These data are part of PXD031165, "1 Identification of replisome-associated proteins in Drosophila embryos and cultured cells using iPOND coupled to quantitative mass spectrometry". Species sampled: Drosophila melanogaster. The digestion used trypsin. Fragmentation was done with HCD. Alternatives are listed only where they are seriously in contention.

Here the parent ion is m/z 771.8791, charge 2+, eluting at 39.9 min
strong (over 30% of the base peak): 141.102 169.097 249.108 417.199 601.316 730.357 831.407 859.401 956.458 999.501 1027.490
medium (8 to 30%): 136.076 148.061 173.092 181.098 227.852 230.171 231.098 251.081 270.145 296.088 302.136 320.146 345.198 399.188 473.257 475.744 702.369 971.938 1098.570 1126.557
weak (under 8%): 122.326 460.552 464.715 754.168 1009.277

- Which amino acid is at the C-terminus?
  Glutamate, i.e. E.

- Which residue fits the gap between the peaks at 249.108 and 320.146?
  The gap equals 71.038 and corresponds to alanine (A), which has a residue mass of 71.037.

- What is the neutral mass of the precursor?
  Taking the proton mass 1.00728 off the m/z and then multiplying by 2 gives 1541.744 Da.

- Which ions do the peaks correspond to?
  148.06 y1, 249.11 y2, 320.15 y3, 417.20 y4, 345.20 b1, 473.26 b2, 601.32 b3, 730.36 b4, 859.40 b5, 956.46 b6, 1027.49 b7, 1126.56 b8, 231.10 y2-H2O, 302.14 y3-H2O, 399.19 y4-H2O, 831.41 a5, 999.50 a7, 1098.57 a8, 141.10 internal PA-CO, 169.10 internal PA, 173.09 internal AT, 270.15 internal PAT, 230.17 whole tag

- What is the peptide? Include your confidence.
  [TMT6plex]-DQQEEPAVPATE (99%)